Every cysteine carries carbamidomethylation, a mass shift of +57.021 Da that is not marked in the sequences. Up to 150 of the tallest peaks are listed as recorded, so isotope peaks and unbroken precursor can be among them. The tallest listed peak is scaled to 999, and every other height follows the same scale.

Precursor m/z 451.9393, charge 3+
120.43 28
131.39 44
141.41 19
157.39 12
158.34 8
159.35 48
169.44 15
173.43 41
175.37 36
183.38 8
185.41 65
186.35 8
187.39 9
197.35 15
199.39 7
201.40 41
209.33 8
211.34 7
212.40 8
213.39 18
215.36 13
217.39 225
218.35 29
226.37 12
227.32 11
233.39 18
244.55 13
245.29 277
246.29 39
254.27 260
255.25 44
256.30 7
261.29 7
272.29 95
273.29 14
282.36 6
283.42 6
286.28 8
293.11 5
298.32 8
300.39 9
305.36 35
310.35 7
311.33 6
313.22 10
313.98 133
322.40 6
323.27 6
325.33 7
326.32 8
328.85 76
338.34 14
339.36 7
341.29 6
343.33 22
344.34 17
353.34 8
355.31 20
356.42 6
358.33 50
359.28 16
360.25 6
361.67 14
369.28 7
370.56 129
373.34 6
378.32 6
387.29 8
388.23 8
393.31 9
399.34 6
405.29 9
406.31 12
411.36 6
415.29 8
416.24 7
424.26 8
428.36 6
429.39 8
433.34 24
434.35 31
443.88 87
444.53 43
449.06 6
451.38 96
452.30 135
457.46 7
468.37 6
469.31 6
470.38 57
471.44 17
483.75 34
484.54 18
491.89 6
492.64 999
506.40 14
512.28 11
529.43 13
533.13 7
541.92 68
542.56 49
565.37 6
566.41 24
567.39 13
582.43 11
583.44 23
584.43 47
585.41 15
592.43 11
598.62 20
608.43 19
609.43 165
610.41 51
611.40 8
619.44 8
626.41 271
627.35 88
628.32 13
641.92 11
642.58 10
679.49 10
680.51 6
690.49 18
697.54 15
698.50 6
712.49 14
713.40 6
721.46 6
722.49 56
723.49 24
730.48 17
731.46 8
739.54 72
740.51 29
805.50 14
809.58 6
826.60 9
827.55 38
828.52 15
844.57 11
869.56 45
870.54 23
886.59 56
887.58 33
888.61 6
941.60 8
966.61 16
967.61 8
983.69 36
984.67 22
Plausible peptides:
#1 ASLVPFLPTRPR, very high
Calculated mass: 1352.7929 Da
Intensity explained: 50%
Cleavages seen: 5 of 11
Protein match: NAD-specific glutamate dehydrogenase (Tb09.160.4310, Q38EX6)
Protein positions: 274-285
Neutral mass: 1352.796 Da
Residues the ladder does not order: A1-S2, L3-V4, P8-R12
Fragment ions: 492.64 = y8^2+; 626.41 = y5; 254.27 = b3-H2O or y2-H2O; 609.43 = y5-NH3; 313.98 = y5^2+; 370.56 = y6^2+; 272.29 = y2 or b3; 627.35 = y5 M+1; 443.88 = y7^2+; 739.54 = y6; 722.49 = y6-NH3; 886.59 = y7; 610.41 = y5-NH3 M+1; 869.56 = y7-NH3; 983.69 = y8; 887.58 = y7 M+1; 740.51 = y6 M+1; 723.49 = y6-NH3 M+1; 870.54 = y7-NH3 M+1; 343.33 = a4; 984.67 = y8 M+1; 598.62 = y10^2+

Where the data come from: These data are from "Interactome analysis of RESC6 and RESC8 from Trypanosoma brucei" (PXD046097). Species of origin: Trypanosoma brucei. Sample details: strain: procyclic form 29-13; material: mitochondrial extract; extract: streptavidin pulldown of biotinylated proteins; genotype: RESC6-TurboID, RESC14 RNAi. The protease used was trypsin. Peptides were fragmented with HCD and the spectra were recorded on Orbitrap Fusion Lumos. The fragment scans are low resolution (about ±0.5 m/z).